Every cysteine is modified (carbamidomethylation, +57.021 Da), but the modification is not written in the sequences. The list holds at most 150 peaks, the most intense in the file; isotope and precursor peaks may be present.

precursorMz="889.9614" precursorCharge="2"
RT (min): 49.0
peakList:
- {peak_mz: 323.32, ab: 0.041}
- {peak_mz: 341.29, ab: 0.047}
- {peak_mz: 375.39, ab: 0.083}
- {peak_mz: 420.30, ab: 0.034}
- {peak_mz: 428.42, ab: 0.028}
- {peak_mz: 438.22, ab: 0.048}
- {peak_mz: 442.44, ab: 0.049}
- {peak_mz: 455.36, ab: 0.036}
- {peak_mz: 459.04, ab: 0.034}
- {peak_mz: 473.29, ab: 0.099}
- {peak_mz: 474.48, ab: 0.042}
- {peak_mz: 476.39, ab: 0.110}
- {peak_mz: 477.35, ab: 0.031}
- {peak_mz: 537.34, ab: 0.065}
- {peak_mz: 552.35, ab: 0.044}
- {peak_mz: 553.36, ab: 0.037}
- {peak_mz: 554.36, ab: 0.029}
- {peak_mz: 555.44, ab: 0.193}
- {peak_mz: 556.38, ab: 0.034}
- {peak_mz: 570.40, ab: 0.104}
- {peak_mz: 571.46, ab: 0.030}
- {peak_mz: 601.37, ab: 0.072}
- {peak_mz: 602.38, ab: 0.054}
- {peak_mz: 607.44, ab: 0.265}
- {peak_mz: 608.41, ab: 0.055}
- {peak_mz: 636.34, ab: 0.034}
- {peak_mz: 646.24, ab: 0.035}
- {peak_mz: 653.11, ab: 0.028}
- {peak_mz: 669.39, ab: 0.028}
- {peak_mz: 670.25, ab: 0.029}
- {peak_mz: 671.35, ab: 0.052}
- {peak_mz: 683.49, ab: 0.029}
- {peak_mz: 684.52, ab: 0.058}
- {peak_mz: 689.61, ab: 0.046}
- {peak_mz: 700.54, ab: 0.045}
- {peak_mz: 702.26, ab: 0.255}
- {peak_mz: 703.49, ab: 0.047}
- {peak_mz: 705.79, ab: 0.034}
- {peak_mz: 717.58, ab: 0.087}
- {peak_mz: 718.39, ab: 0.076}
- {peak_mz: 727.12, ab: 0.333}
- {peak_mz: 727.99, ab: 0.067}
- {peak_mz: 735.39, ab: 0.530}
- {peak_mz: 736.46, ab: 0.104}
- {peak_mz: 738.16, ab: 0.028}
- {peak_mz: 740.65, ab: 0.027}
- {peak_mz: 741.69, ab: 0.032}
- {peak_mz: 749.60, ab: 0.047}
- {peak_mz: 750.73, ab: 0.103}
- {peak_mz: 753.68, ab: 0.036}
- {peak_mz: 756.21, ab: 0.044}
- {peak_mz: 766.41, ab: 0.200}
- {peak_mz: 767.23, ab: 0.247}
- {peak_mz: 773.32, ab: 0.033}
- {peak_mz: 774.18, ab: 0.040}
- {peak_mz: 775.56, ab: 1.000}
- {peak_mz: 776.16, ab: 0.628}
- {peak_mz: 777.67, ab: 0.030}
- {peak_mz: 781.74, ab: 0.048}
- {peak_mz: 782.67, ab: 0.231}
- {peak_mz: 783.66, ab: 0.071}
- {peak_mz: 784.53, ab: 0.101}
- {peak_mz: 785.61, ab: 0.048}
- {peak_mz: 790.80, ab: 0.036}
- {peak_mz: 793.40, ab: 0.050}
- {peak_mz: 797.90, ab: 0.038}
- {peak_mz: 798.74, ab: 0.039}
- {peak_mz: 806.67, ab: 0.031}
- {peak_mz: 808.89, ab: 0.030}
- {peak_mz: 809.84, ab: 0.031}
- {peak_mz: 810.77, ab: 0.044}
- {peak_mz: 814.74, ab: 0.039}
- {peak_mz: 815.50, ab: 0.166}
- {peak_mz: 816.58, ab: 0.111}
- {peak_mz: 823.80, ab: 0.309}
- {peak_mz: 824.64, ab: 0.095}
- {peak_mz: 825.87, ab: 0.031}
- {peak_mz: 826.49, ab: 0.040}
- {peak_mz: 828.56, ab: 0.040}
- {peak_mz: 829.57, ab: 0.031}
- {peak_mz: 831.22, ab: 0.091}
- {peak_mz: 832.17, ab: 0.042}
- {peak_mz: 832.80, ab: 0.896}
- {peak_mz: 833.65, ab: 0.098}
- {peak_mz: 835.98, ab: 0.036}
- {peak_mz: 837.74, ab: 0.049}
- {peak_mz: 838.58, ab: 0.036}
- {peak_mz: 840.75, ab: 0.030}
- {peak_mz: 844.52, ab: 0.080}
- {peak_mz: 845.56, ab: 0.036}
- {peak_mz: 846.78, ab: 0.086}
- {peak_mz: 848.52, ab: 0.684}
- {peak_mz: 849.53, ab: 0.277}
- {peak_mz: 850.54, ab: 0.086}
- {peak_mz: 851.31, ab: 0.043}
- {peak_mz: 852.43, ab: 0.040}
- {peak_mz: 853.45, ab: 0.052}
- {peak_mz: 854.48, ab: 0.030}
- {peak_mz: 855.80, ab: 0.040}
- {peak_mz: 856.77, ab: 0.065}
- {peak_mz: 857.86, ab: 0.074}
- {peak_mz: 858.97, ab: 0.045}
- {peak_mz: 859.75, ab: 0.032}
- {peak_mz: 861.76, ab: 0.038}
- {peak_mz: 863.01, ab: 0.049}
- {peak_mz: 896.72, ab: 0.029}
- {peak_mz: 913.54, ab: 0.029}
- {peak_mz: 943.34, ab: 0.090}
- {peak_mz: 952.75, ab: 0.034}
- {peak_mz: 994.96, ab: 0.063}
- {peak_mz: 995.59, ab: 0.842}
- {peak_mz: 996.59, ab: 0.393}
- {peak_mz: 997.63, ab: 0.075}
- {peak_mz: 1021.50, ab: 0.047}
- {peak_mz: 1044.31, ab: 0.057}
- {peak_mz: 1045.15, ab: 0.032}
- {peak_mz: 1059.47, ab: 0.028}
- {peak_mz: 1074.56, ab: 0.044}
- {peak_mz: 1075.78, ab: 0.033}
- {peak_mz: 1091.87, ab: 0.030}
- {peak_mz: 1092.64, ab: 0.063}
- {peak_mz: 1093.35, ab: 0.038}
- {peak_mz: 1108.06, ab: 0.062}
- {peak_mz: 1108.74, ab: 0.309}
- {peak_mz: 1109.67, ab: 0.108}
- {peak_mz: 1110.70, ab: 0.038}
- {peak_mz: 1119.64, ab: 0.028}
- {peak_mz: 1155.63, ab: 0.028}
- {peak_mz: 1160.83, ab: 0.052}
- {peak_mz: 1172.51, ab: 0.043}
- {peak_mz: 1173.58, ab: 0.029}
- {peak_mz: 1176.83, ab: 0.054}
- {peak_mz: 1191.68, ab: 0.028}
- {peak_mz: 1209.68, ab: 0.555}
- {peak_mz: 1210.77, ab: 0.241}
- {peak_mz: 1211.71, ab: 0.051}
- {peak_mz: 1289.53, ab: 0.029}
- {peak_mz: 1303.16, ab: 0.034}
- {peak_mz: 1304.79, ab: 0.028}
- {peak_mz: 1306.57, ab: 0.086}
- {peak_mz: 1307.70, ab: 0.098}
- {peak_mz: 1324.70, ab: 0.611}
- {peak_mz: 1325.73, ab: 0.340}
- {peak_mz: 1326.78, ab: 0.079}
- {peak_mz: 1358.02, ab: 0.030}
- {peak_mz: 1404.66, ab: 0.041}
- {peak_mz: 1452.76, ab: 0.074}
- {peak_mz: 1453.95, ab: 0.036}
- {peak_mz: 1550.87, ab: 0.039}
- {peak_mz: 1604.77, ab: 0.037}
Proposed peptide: DDPKNTLFLQMTSLR
Chance of being right: 99%
Mods: none
Elemental formula: C77H127N21O25S
Calculated mass: 1777.9033 Da
Share of listed intensity explained: 40%
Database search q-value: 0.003
Neutral mass: 1777.908 Da
Stretches of unproven order: D2-N5, S13-L14
What each peak is:
- y14++, 832.80
- y8, 995.59
- y7, 848.52
- y10, 1209.68
- y6, 735.39
- y8 iso1, 996.59
- y9, 1108.74
- y7 iso1, 849.53
- y5, 607.44
- y10 iso1, 1210.77
- b7-H2O, 766.41
- y4, 476.39
- y9 iso1, 1109.67
- y6 iso1, 736.46
- b5, 570.40
- b7, 784.53
- y12-H2O++, 717.58
- y3, 375.39
- y5 iso1, 608.41
- b6, 671.35
- b7 iso1, 785.61
- b4-H2O, 438.22
- b5-H2O, 552.35
- b12, 1404.66
- b14, 1604.77
- y4 iso1, 477.35
- b5 iso1, 571.46
- b8-H2O, 913.54
- y10-H2O, 1191.68
- b10-NH3, 1155.63

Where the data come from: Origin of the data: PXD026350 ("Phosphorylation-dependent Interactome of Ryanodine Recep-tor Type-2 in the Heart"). The sample was obtained from Mus musculus. Sample conditions: material: heart ventricle lysate; treatment: IgG isotype control antibody. The proteins had been digested by trypsin. The instrument in this experiment was LTQ Orbitrap Discovery; ions were fragmented by CID. MS2 resolution: low (0.5 m/z tolerance).